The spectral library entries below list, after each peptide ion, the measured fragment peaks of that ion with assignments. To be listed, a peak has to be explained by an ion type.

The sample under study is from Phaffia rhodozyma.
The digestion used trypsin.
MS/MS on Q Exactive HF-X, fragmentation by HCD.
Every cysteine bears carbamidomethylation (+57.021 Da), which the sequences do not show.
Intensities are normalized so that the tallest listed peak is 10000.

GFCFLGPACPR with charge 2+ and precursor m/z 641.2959
120.081; 2375 (imm(F))
133.043; 3171 (imm(C(cam)))
175.119; 900 (y1)
177.102; 1112 (a2)
205.097; 1077 (b2)
272.172; 1111 (y2)
280.111; 1818 (FC-CO internal)
308.106; 1183 (FC internal)
365.127; 2891 (b3)
421.188; 1177 (CFL internal)
600.292; 3555 (y5)
657.313; 10000 (y6)
770.396; 3804 (y7)
917.467; 2500 (y8)
1077.488; 529 (y9)
Certainty: near certain

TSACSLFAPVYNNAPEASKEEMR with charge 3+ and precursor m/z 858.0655
120.081; 597 (imm(F))
133.043; 1758 (imm(C(cam)))
136.076; 642 (imm(Y))
161.092; 979 (a2)
169.097; 442 (AP internal)
169.133; 1486 (PV-CO internal)
171.077; 2195 (b2-H2O)
175.119; 988 (y1)
189.087; 1257 (b2)
197.128; 1067 (PV internal)
201.123; 445 (SL internal)
232.075; 739 (AC internal)
242.113; 2419 (b3-H2O)
248.070; 529 (CS internal)
260.124; 737 (b3)
301.096; 706 (SAC-H2O internal)
306.159; 1473 (y2)
319.107; 857 (SAC internal)
343.144; 674 (CSL-H2O internal)
348.192; 693 (SLF internal)
360.192; 912 (PVY internal)
361.154; 869 (CSL internal)
392.158; 832 (a4)
415.233; 450 (FAPV internal)
420.155; 725 (b4)
435.200; 682 (y3)
474.233; 677 (PVYN internal)
489.176; 451 (b5-H2O)
538.756; 1370 (y9²⁺)
564.243; 657 (y4)
588.278; 586 (PVYNN internal)
602.261; 920 (b6-H2O)
659.314; 1362 (PVYNNA internal)
688.318; 614 (y12²⁺)
692.339; 643 (y5)
769.848; 2156 (y13²⁺)
779.371; 987 (y6)
820.367; 454 (b8-H2O)
850.407; 1039 (y7)
867.909; 10000 (y15²⁺)
894.916; 695 (y16-NH3²⁺)
903.428; 4211 (y16²⁺)
976.962; 2927 (y17²⁺)
1033.505; 854 (y18²⁺)
1076.504; 8447 (y9)
1077.022; 933 (y19²⁺)
1147.542; 1810 (y10)
1261.583; 1232 (y11)
1375.627; 1505 (y12)
1538.687; 1282 (y13)
1637.757; 438 (y14)
1734.804; 1111 (y15)
Certainty: near certain

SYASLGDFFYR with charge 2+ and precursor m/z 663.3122
120.081; 365 (imm(F))
136.076; 1304 (imm(Y))
158.092; 116 (y1-NH3)
159.076; 424 (AS internal)
173.128; 364 (SL-CO internal)
175.119; 955 (y1)
183.112; 106 (SL-H2O internal)
201.123; 256 (SL internal)
207.113; 168 (YA-CO internal)
223.108; 10000 (a2)
235.108; 243 (YA internal)
251.102; 5142 (b2)
304.129; 324 (b3-H2O)
320.124; 241 (GDF internal)
321.155; 366 (y2-NH3)
322.140; 1432 (b3)
338.182; 414 (y2)
391.161; 903 (b4-H2O)
409.171; 425 (b4)
433.208; 118 (LGDF internal)
459.225; 140 (y7²⁺)
468.225; 217 (y3-NH3)
485.251; 477 (y3)
504.246; 179 (b5-H2O)
632.319; 2834 (y4)
747.346; 760 (y5)
804.367; 5308 (y6)
917.452; 1945 (y7)
986.472; 213 (y8-H2O)
1004.483; 3682 (y8)
1057.508; 343 (y9-H2O)
1075.520; 4050 (y9)
Certainty: near certain

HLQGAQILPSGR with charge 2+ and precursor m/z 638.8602
110.072; 5469 (imm(H))
175.119; 1765 (y1)
186.087; 611 (QG internal)
223.155; 6533 (a2)
251.150; 10000 (b2)
361.198; 3337 (b3-H2O)
379.209; 825 (b3)
399.199; 448 (y4-NH3)
416.225; 3010 (y4)
507.267; 508 (b5)
523.288; 678 (b10²⁺)
529.309; 1059 (y5)
629.855; 491 (precursor-H2O²⁺)
635.326; 610 (b6)
642.394; 1074 (y6)
748.408; 677 (b7)
770.453; 1087 (y7)
841.487; 515 (y8)
861.492; 910 (b8)
898.510; 4221 (y9)
1008.559; 404 (y10-H2O)
1009.547; 1566 (y10-NH3)
1026.569; 8887 (y10)
1139.652; 2727 (y11)
Certainty: near certain

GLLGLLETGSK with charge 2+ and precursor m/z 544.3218
129.102; 880 (y1-H2O)
130.086; 292 (y1-NH3)
143.118; 6079 (a2)
147.113; 614 (y1)
171.113; 4346 (b2)
199.180; 1322 (LL-CO internal)
227.175; 699 (LL internal)
234.145; 458 (y2)
243.134; 232 (LE internal)
284.197; 1797 (b3)
291.166; 1245 (y3)
313.223; 756 (a4)
341.218; 1272 (b4)
392.213; 3127 (y4)
426.307; 825 (a5)
454.303; 253 (b5)
459.269; 307 (y9²⁺)
503.245; 615 (y5-H2O)
521.256; 2476 (y5)
535.317; 317 (precursor-H2O²⁺)
616.330; 333 (y6-H2O)
634.340; 5176 (y6)
747.424; 2020 (y7)
786.436; 551 (y8-H2O)
804.445; 10000 (y8)
899.522; 194 (y9-H2O)
917.530; 3503 (y9)
Certainty: near certain